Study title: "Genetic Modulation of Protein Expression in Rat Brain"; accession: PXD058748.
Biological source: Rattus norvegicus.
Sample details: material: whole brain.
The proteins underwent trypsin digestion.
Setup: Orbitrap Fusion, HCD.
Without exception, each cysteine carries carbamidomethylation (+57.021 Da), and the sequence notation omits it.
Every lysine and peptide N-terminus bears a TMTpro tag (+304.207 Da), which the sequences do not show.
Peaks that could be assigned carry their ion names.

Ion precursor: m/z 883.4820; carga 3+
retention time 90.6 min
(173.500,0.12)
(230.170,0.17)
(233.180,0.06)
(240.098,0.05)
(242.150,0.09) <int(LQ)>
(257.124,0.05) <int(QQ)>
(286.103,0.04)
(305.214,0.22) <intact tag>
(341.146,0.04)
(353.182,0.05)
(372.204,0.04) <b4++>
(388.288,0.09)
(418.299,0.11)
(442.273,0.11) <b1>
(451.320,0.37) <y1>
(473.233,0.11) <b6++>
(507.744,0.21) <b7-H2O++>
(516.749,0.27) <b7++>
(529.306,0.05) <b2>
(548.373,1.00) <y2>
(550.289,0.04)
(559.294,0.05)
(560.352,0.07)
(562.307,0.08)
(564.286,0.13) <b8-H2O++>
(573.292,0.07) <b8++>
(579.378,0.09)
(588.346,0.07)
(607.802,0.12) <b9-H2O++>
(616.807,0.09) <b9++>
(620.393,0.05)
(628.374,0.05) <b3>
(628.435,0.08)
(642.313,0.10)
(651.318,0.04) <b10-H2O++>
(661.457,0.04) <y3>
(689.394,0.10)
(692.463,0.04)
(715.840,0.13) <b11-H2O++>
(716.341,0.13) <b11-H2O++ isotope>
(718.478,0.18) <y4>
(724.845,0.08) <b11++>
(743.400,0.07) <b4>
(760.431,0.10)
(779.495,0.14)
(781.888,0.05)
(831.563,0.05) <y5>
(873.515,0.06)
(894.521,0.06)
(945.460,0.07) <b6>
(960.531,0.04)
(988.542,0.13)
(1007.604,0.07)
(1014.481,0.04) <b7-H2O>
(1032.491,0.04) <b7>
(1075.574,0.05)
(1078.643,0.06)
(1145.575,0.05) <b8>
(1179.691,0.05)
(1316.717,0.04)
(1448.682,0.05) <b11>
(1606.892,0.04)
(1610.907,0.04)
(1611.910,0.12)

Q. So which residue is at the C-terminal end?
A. K = lysine.

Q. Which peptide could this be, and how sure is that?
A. HSVDSDSLSSELQQLGLPK
Estimated probability: 99%
Alternative assignments: nothing close

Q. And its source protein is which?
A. COMM domain containing 4 (Commd4, A0A8I5ZSV2), residues 152 to 170.